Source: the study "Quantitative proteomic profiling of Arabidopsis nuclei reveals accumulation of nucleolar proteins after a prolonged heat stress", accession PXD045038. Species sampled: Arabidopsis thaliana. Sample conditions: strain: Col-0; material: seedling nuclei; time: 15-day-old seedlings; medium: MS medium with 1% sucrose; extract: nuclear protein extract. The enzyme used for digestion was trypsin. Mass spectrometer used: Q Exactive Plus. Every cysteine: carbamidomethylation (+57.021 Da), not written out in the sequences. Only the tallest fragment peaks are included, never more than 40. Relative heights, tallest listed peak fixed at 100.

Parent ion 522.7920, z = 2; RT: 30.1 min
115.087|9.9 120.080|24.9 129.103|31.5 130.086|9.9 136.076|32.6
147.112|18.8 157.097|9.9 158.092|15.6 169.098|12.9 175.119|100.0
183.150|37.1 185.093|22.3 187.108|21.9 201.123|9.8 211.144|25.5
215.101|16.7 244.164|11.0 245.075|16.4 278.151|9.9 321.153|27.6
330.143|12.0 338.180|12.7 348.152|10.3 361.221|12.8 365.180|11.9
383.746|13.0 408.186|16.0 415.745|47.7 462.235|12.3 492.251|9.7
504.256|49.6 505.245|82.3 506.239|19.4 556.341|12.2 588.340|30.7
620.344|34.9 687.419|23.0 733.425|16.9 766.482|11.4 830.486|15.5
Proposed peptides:
* VDPLVNLM(ox)K: leaning, 75%
Interpreted peaks:
y1	147.112
y5	620.344
y6	733.425
y7	830.486
y7²⁺	415.745
b2	215.101
y1-H2O	129.103
y1-NH3	130.086
y4-NH3	504.256
y5-CH4SO	556.341
y7-CH4SO	766.482
y7-CH4SO²⁺	383.746
a2	187.108